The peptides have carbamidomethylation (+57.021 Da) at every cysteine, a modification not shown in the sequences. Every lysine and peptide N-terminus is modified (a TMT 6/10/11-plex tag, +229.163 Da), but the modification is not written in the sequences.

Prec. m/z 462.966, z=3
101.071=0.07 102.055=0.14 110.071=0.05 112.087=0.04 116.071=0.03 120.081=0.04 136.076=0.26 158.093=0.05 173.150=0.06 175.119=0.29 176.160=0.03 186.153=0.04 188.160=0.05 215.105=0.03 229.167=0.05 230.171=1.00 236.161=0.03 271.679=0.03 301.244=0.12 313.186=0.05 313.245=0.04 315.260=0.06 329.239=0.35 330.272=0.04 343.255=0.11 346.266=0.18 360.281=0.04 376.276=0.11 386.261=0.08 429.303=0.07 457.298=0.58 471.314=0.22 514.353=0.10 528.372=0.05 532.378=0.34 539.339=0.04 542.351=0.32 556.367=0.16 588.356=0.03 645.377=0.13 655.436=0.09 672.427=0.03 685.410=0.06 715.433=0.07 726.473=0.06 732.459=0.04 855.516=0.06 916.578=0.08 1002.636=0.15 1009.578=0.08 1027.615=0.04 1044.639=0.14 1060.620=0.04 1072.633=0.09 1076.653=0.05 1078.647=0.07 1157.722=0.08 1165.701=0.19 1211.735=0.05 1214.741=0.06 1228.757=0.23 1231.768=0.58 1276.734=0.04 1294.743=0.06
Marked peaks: 175.119 y1 +R | 532.378 y2 +K | 732.459 y4 +AE | 916.578 y6 +AI | 1044.639 y7 +Q | 343.255 b1 +L | 471.314 b2 +Q | 542.351 b3 +A | 655.436 b4 +I | 726.473 b5 +A | 855.516 b6 +E | 158.093 y1-NH3 | 715.433 y4-NH3 | 1027.615 y7-NH3 | 315.260 a1 | 514.353 a3 | 313.186 int QAI | 101.071 Imm-Q | 102.055 Imm-E | 112.087 Imm-R-NH3 | 230.171 intact tag
Candidate: LQAIAEKR (0.99)
Mods: only the fixed ones
Formula: C56[13C]8H113N15[15N]2O16
Calculated monoisotopic mass: 1385.8760 Da

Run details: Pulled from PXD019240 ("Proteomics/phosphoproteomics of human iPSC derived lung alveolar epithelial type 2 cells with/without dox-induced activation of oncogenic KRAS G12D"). Sample species: Homo sapiens. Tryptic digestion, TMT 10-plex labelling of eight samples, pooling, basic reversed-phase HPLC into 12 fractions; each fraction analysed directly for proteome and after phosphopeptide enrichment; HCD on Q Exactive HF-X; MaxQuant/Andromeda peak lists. The enzyme used for digestion was trypsin. Spectra from Q Exactive HF-X. Note that fragments of known charge are reported as if singly charged.